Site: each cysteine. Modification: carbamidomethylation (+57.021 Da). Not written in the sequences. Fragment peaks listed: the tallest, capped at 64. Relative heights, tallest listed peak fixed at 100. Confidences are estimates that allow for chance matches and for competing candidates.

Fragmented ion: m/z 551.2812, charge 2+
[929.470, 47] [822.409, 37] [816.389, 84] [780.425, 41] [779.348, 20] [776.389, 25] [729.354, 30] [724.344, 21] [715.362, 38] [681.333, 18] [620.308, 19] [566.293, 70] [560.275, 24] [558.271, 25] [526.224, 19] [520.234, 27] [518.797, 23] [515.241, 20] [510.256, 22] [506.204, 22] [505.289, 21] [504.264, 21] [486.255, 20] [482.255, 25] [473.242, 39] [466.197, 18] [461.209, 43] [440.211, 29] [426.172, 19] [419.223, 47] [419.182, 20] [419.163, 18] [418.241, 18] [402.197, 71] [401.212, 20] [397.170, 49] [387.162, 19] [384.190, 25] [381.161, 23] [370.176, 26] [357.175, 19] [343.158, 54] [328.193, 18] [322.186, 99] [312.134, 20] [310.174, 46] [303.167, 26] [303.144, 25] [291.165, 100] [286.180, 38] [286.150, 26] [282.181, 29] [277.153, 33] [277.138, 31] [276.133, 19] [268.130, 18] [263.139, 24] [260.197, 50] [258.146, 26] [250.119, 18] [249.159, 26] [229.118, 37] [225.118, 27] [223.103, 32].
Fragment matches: 286.180: b3; 291.165: y3; 401.212: y4-H2O; 402.197: y4-NH3; 419.223: y4; 526.224: SYFQ internal; 566.293: y5; 729.354: y6; 816.389: y7; 929.470: y8
Call: TALSYFQSGK [0.99]
Monoisotopic mass: 1100.5502 Da
Mass error: -2.2 ppm
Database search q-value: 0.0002
Residues the ladder does not order: T1-A2, S8-K10

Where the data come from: Origin (species): Arabidopsis thaliana. Experimental condition: extract: IgG bead affinity purification, in-gel tryptic digest. Peptides were produced with trypsin as the protease. Spectrometer: maXis.